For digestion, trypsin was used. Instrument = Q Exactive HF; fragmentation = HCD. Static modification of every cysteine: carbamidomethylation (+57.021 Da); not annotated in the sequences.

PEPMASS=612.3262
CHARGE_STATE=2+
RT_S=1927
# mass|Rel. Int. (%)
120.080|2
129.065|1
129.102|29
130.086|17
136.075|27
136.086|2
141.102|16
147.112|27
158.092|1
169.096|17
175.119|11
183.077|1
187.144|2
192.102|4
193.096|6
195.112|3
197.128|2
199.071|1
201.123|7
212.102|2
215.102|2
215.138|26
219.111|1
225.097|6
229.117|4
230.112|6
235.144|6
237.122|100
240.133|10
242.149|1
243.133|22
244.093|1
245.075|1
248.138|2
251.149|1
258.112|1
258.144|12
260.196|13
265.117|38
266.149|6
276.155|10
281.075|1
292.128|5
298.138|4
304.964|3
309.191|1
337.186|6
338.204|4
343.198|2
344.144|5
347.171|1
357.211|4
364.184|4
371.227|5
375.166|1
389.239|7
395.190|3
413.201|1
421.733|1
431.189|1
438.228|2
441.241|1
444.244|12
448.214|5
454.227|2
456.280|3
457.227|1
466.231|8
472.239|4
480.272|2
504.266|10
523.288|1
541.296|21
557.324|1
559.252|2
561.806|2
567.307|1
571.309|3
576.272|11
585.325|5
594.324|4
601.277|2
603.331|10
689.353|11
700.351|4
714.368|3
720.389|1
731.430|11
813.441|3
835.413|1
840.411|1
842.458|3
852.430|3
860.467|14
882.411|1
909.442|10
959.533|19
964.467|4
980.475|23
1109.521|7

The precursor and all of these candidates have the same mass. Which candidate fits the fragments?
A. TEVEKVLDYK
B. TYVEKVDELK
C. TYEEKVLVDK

Candidate B. Matching the b and y ions to the spectrum gives 2 for A, 15 for B and 5 for C.

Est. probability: 99%
Marked peaks: y1 147.11; y2 260.20; y3 389.24; y4 504.27; y5 603.33; y6 731.43; y7 860.47; y8 959.53; y8²⁺ 480.27; y9²⁺ 561.81; b2 265.12; b3 364.18; b6 720.39; b7 835.41; b8 964.47; y1-H2O 129.10; y1-NH3 130.09; y3-H2O 371.23; y5-H2O 585.33; y6-H2O²⁺ 357.21; y7-H2O 842.46; y7-H2O²⁺ 421.73; a2 237.12; internal VE-CO 201.12; internal VD 215.10; internal EL-CO 215.14; internal VE 229.12; internal EK-H2O 240.13; internal EL 243.13; internal DE 245.08; internal EK 258.14; internal KVD 343.20; internal VDE 344.14; internal VEKV 456.28; internal VDEL 457.23; internal EKVD 472.24; imm. Y 136.08